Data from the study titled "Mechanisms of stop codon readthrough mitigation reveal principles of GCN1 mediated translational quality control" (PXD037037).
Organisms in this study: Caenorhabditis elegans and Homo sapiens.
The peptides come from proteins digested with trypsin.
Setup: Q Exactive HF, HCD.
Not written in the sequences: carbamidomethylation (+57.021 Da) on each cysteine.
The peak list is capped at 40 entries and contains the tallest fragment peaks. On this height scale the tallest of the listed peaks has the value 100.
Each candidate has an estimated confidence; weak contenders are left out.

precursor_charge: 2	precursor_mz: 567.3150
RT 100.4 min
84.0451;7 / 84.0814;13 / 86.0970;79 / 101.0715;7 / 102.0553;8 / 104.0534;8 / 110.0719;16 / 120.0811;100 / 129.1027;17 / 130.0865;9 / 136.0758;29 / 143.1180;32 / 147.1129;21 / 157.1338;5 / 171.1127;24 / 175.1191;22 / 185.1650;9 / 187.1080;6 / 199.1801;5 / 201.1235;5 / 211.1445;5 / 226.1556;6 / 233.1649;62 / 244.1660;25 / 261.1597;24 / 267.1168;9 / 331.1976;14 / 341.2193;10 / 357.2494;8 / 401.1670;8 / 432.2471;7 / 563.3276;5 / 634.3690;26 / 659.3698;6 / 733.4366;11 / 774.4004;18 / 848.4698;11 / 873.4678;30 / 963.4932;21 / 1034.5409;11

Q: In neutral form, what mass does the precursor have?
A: The neutral mass is 1132.615 Da, from (m/z − 1.00728) × 2.

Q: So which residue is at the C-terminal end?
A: K, that is, lysine.

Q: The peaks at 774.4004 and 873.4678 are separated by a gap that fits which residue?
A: That is a gap of 99.0674, so it matches valine (V) (residue mass 99.0684).

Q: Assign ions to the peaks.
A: 147.11 [y1]; 244.17 [y2]; 331.20 [y3]; 432.25 [y4]; 659.37 [y6]; 774.40 [y7]; 873.47 [y8]; 261.16 [b2]; 129.10 [y1-H2O]; 130.09 [y1-NH3]; 226.16 [y2-H2O]; 233.16 [a2]; 84.08 [immonium K-NH3]; 86.10 [immonium L/I]; 120.08 [immonium F]

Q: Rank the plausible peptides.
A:
1. FLVDNLTSPK: 99%
Looks chimeric with: VADDVAQFIR (2+, m/z 567.30): 171.11 [b2]; 175.12 [y1]; 401.17 [b4]; 563.33 [y4]; 634.37 [y5]; 733.44 [y6]; 963.49 [y8]